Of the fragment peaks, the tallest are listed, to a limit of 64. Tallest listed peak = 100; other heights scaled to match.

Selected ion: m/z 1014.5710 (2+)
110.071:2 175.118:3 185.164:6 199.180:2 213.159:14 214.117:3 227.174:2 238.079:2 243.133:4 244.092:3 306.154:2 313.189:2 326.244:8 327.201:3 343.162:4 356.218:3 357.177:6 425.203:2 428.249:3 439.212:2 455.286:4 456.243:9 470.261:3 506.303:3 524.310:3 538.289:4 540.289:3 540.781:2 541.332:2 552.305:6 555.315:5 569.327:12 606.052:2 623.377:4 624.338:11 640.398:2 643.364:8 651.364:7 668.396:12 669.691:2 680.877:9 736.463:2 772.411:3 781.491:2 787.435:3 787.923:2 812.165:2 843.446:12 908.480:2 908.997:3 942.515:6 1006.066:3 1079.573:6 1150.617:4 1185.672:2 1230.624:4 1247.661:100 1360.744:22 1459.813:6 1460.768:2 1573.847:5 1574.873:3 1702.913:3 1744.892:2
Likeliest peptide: VLLENVLPAHVAEHFLAR, 99%
Formula: C94H150N26O24
Mass error: -2.1 ppm
Intensity explained: 87%
Bonds covered: 14 of 17
Observed mass: 2027.127 Da
Order not shown by the fragments: V1-L2, F15-A17
Marked peaks:
110.071 2 immonium H
175.118 3 y1
185.164 6 a2
199.180 2 int LL-CO
213.159 14 b2
214.117 3 int NV
227.174 2 int LL
238.079 2 ?
243.133 4 int LE
244.092 3 int EN
306.154 2 int PAH
313.189 2 ?
326.244 8 b3
327.201 3 int NVL
343.162 4 int ENV
356.218 3 int LLE
357.177 6 int LEN
425.203 2 ?
428.249 3 ?
439.212 2 ?
455.286 4 b4
456.243 9 int LENV
470.261 3 int LLEN
506.303 3 y4
524.310 3 ?
538.289 4 ?
540.289 3 y9²⁺
540.781 2 ?
541.332 2 a5
552.305 6 b5-NH3
555.315 5 ?
569.327 12 b5
606.052 2 ?
623.377 4 ?
624.338 11 y11²⁺
640.398 2 a6
643.364 8 y5
651.364 7 b6-NH3
668.396 12 b6
669.691 2 ?
680.877 9 y12²⁺
736.463 2 ?
772.411 3 y6
781.491 2 b7
787.435 3 y14²⁺
787.923 2 ?
812.165 2 ?
843.446 12 y7
908.480 2 y16²⁺
908.997 3 ?
942.515 6 y8
1006.066 3 precursor-NH3²⁺
1079.573 6 y9
1150.617 4 y10
1185.672 2 ?
1230.624 4 y11-NH3
1247.661 100 y11
1360.744 22 y12
1459.813 6 y13
1460.768 2 ?
1573.847 5 y14
1574.873 3 ?
1702.913 3 y15
1744.892 2 ?

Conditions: Sample conditions: run type: standard. Peptides were fragmented with HCD. No biological sample was used; the peptides were synthesised.